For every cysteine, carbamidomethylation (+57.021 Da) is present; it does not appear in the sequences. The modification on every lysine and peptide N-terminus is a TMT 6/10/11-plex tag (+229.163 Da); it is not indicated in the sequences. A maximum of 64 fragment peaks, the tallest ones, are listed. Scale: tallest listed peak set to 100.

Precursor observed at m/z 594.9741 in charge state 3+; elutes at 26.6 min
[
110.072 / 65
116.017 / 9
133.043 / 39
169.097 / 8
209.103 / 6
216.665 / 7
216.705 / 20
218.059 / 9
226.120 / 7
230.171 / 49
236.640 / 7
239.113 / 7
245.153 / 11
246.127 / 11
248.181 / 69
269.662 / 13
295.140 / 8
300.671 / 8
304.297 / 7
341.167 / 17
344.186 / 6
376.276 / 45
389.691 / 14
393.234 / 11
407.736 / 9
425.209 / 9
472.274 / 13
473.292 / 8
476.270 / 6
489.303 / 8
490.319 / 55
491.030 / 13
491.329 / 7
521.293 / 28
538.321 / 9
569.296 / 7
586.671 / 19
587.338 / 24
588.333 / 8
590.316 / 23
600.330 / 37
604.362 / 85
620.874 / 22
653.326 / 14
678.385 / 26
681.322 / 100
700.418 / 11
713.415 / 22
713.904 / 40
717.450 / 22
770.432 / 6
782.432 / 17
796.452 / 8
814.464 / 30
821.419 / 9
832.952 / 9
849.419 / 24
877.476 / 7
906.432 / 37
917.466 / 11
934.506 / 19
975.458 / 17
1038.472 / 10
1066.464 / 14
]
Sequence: YQCPAGCLNNK (almost certain, 99%)
Calculated mass: 1781.8959 Da | Backbone bonds with an ion: 9 of 10 | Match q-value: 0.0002 | Source protein: Cysteine-rich secretory protein LCCL domain containing 2 (Crispld2, A0A0G2JUW3) | Precursor neutral mass: 1781.900 Da | Order not fixed by the main ion series: P4-A5
Annotated peaks:
681.322	b3+
604.362	y3+
490.319	y2+
230.171	intact tag
376.276	y1+
133.043	immonium C(cam)
906.432	b6+
521.293	b2+
587.338	y3-NH3+
849.419	b5+
717.450	y4+
934.506	y6+
1066.464	b7+
653.326	a3+
917.466	y6-NH3+
700.418	y4-NH3+
393.234	b1+
1038.472	a7+
821.419	a5+
473.292	y2-NH3+
877.476	y5+
226.120	int. PAG

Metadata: Organism of origin: Rattus norvegicus. Recorded for this sample: material: adenohypophysis; multiplexed conditions: negative control and GnRH (gonadorelin) treated. Digestion: trypsin. Recorded with HCD fragmentation (instrument: Q Exactive HF).